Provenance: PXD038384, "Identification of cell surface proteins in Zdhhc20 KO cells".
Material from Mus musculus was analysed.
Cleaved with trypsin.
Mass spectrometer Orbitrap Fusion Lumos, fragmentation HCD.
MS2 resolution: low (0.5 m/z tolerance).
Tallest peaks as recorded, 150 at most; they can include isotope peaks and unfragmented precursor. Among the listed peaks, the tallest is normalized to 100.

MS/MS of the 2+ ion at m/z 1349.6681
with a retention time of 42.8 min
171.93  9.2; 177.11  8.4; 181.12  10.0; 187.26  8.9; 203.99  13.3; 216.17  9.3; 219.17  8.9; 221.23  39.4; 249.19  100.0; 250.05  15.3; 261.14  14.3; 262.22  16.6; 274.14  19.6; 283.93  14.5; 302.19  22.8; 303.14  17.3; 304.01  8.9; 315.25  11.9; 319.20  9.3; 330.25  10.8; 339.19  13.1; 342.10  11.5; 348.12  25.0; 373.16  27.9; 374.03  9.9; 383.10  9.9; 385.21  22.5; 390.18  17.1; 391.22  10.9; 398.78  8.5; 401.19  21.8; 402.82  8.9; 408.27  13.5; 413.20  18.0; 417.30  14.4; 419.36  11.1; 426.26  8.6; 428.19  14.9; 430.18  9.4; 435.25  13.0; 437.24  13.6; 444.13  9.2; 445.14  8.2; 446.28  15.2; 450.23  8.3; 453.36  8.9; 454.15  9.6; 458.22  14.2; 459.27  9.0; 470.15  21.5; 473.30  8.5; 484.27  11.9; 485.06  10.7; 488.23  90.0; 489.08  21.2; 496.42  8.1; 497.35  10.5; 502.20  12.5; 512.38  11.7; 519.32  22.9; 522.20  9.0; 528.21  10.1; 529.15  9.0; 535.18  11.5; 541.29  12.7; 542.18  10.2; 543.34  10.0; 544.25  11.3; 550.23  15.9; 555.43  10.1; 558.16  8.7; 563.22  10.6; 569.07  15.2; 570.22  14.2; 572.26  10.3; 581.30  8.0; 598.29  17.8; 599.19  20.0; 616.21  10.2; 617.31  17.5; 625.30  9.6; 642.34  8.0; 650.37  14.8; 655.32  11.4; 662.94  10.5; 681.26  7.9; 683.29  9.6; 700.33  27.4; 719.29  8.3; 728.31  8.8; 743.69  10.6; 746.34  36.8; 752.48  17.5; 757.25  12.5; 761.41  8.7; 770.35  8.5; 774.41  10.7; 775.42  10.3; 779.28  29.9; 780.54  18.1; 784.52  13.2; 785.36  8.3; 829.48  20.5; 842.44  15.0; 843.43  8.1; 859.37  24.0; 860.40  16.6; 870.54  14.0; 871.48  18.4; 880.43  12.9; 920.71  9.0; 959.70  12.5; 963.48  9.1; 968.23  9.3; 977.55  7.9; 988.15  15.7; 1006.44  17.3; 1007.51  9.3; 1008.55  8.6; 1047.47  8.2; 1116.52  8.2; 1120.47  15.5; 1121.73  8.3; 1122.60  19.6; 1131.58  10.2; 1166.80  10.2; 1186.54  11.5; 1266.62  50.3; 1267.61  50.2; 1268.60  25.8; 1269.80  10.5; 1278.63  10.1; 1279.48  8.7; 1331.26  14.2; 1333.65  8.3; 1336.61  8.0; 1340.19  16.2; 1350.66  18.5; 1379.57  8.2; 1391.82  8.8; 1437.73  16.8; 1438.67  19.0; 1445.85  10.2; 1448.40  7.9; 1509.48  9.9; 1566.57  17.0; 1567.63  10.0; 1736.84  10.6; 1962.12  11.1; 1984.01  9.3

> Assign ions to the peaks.
262.22 -> y2 +DK, 391.22 -> y3 +E, 488.23 -> y4 +P, 617.31 -> y5 +E, 746.34 -> y6 +E, 859.37 -> y7 +L, 1006.44 -> y8 +F, 1266.62 -> y10 +PY, 1379.57 -> y11 +L, 249.19 -> b2 +TF, 348.12 -> b3 +V, 435.25 -> b4 +S, 563.22 -> b5 +Q, 963.48 -> b9, 373.16 -> y3-18, 728.31 -> y6-18, 330.25 -> b3-18, 417.30 -> b4-18, 642.34 -> b6-18, 700.33 -> b7-17, 1116.52 -> b11-17, 221.23 -> a2, 374.03 -> y3-18 M+1, 489.08 -> y4 M+1, 860.40 -> y7 M+1, 1007.51 -> y8 M+1, 1267.61 -> y10 M+1

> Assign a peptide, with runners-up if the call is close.
TFVSQPGFVGLEGLPYFLEEPEDK (prob. 0.99)

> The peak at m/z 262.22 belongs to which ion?
m/z 262.22 corresponds to y2, i.e. the last 2 residues (DK), charge 1+.

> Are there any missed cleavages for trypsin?
No missed cleavages.

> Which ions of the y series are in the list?
y2, y3, y4, y5, y6, y7, y8, y10 and y11.

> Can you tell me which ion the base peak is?
m/z 249.19 is due to b2, that is, the first 2 residues (TF), charge 1+.